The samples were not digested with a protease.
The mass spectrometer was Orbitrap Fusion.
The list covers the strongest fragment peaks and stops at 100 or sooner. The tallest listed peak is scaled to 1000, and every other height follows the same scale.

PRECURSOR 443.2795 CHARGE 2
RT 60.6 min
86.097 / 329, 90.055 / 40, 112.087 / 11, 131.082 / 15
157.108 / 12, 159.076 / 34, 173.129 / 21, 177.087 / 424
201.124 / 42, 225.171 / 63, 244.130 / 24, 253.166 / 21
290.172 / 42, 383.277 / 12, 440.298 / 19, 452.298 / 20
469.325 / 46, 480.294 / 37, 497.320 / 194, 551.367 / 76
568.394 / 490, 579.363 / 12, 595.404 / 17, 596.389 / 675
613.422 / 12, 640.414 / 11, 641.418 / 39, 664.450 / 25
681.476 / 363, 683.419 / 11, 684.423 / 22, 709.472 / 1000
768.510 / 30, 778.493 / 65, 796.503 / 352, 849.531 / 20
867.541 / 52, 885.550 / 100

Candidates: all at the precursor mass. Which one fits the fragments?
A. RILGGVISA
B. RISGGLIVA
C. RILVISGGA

A fits best. The number of matched b and y ions is 9 for A, 2 for B and 3 for C.

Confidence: 99%
Labelled peaks:
86.10	Imm-L/I
90.06	y1
112.09	Imm-R-NH3
159.08	y2-H2O
173.13	int IS-CO
177.09	y2
201.12	int IS
253.17	b2-NH3
290.17	y3
383.28	b3
440.30	b4
469.33	a5
480.29	b5-NH3
497.32	b5
568.39	a6
579.36	b6-NH3
596.39	b6
681.48	a7
709.47	b7
768.51	a8
778.49	b8-H2O
796.50	b8
885.55	p